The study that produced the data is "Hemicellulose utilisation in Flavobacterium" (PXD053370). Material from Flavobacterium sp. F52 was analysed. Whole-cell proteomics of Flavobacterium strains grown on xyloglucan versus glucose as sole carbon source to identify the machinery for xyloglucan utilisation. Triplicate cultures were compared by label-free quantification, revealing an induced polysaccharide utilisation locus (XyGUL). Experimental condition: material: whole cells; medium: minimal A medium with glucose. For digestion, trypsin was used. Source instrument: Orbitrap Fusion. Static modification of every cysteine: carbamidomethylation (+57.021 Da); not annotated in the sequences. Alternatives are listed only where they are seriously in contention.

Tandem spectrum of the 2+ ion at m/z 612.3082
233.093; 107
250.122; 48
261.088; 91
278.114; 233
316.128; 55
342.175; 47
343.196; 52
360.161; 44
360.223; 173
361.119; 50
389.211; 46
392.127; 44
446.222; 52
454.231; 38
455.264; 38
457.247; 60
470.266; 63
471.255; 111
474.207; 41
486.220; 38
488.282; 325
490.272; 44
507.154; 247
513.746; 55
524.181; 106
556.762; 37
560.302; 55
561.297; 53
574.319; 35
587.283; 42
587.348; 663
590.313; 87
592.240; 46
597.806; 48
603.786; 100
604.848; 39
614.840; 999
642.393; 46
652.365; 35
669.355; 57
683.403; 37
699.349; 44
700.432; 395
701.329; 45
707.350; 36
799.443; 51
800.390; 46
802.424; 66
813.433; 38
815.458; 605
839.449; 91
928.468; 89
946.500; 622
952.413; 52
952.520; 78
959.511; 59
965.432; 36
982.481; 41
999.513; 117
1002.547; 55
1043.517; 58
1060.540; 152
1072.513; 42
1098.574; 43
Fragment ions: 360.223 (y(3)), 488.282 (y(4)), 587.348 (y(5)), 700.432 (y(6)), 815.458 (y(7)), 946.500 (y(8)), 1060.540 (y(9)), 278.114 (b(2)), 524.181 (b(4)), 343.196 (y(3)-NH3), 471.255 (y(4)-NH3), 683.403 (y(6)-NH3), 1043.517 (y(9)-NH3), 261.088 (b(2)-NH3), 392.127 (b(3)-NH3), 507.154 (b(4)-NH3), 250.122 (a(2)), 603.786 (precursor-NH3^2+), 342.175 (internal VQN), 360.161 (internal MDI), 361.119 (internal NMD), 455.264 (internal IVQN)
Possible identities:
  YNMDIVQNVK (very high, 99%)
Chemical formula: C53H86N14O17S; Monoisotopic mass: 1222.6016 Da; Share of listed intensity explained: 57%; Cleavages seen: 7 of 9; Residues the ladder does not order: N8-K10